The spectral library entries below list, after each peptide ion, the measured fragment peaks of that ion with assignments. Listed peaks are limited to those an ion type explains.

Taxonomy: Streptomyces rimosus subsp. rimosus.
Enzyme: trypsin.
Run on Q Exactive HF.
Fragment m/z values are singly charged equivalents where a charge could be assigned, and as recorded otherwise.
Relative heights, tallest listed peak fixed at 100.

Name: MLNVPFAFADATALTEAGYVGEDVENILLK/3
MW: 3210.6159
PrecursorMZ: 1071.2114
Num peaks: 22
228.134 9 int. LN
245.132 16 b2
260.197 11 y2
359.176 71 b3
373.281 16 y3
430.248 24 a4
458.245 36 b4
600.408 10 y5
649.297 13 int. PFAFAD
773.397 11 b7
920.465 7 b8
943.549 9 y8
1129.611 100 y10
1228.678 39 y11
1260.596 9 b12-H2O
1278.608 10 b12
1331.637 15 b13-H2O
1349.638 9 b13
1373.721 12 y12-H2O
1391.743 14 y12
1448.764 41 y13
1519.796 14 y14
Confidence: very strong, 99%

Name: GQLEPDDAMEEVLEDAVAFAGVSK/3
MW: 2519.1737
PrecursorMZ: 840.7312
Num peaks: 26
186.088 83 b2
234.145 38 y2
243.135 30 int. LE
299.173 44 b3
328.115 15 int. PDD
358.161 24 int. EEV
390.236 41 y4
399.153 15 int. PDDA
400.221 12 a4
411.189 17 b4-NH3
428.214 43 b4
461.274 36 y5
530.194 12 int. PDDAM
608.342 64 y6
659.234 25 int. PDDAME
679.380 100 y7
778.449 53 y8
849.487 30 y9
957.398 11 b9
964.513 59 y10
1086.445 14 b10
1093.558 62 y11
1197.469 10 b11-H2O
1206.641 46 y12
1215.486 41 b11
1314.555 38 b12
Confidence: very strong, 99%